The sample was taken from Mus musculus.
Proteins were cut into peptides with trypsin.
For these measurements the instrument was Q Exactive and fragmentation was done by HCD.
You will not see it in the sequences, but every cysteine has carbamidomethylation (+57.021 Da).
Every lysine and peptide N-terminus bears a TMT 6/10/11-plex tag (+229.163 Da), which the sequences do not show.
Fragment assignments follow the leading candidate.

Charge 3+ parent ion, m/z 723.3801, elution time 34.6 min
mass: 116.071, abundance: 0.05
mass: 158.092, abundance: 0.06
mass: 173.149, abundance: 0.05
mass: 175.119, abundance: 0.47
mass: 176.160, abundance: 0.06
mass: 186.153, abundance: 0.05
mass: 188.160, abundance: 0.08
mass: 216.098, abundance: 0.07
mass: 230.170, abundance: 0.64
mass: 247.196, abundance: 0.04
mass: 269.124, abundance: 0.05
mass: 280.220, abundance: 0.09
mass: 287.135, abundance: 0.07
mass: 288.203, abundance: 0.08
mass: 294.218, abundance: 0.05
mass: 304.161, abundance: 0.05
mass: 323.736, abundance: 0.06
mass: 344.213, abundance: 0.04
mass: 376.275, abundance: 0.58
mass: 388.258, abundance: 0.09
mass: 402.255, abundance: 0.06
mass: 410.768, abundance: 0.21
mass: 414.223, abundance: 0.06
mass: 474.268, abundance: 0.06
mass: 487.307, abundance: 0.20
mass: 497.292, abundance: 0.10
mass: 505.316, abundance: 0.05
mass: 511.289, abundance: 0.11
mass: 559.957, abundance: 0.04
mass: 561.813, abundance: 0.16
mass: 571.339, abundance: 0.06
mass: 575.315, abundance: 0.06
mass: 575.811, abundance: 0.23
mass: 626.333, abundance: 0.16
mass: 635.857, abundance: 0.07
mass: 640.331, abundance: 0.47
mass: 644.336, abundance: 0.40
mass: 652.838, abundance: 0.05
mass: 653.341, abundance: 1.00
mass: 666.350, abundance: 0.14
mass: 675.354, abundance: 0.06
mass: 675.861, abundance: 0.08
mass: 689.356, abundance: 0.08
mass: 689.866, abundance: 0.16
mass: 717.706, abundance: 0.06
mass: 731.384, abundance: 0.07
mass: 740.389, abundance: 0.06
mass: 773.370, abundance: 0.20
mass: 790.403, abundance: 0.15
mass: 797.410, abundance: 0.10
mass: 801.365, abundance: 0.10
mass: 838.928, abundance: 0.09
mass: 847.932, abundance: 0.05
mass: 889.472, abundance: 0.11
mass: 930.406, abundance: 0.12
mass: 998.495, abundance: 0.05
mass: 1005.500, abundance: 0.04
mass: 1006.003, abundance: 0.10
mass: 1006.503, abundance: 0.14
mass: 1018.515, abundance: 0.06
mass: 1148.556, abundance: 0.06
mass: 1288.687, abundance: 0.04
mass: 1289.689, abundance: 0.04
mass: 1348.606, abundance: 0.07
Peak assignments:
- 158.092: y1-NH3
- 175.119: y1
- 230.170: tag ion
- 287.135: y2-NH3
- 294.218: b1++
- 304.161: y2
- 402.255: b3++
- 474.268: y4
- 511.289: b4++
- 575.315: y5
- 575.811: b5++
- 640.331: b6++
- 689.356: y6
- 689.866: b7++
- 717.706: prec-NH3+++
- 731.384: b8-H2O++
- 740.389: b8++
- 790.403: y7
- 797.410: b9++
- 838.928: b10-H2O++
- 847.932: b10++
- 889.472: y8
- 1018.515: y9
- 1348.606: y11-NH3
Interpretation: KSEW[Dioxidation]EEVTNTAVER 90%
Molecular formula: C87[13C]8H152N22[15N]2O33; Calculated mass: 2167.1163 Da; Precursor mass error: +1.0 ppm; Bonds covered: 11 of 13; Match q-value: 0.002; From protein: Titin (Ttn, A2ASS6); Organism: Mus musculus; Observed mass: 2167.118 Da